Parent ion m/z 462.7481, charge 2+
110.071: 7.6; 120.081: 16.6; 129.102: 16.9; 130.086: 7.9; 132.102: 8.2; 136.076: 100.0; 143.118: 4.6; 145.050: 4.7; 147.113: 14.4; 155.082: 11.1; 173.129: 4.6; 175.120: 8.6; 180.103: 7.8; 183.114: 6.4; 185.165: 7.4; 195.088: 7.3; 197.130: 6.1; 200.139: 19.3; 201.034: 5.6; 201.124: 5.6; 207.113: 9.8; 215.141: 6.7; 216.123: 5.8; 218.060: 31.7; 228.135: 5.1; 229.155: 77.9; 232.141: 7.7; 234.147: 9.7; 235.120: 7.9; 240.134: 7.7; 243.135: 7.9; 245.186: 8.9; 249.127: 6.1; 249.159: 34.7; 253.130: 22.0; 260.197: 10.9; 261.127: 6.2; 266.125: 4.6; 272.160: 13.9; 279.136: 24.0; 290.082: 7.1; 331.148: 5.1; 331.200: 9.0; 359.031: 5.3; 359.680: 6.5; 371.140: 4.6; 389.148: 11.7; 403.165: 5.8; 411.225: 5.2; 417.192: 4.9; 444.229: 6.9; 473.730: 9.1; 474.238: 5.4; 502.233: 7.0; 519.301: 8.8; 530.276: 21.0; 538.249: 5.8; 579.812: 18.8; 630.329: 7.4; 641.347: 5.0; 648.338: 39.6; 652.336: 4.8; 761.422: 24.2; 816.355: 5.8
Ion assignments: 147.113 -> y1; 260.197 -> y2; 519.301 -> y4; 648.338 -> y5; 761.422 -> y6; 129.102 -> y1-H2O; 130.086 -> y1-NH3; 630.329 -> y5-H2O; 249.159 -> a2; 371.140 -> int(EC[Carbamidomethyl]V-H2O); 389.148 -> int(EC[Carbamidomethyl]V); 403.165 -> int(LEC[Carbamidomethyl]); 502.233 -> int(LEC[Carbamidomethyl]V); 136.076 -> immonium Y
Proposed peptide: YLEC[Carbamidomethyl]VIK (prob. 0.98)
Elemental formula: C42H69N9O12S
Calculated monoisotopic mass: 923.4786 Da
Mass error: +3.2 ppm
Matched intensity: 36%
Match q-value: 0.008
Precursor neutral mass: 923.482 Da
Residues whose order the peaks leave open: C4-V5

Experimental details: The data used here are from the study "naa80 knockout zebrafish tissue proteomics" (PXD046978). Sample organism: Danio rerio. Sample conditions: material: gut; genotype: wild type. Digested with trypsin. Measured on Orbitrap Exploris 480 (HCD).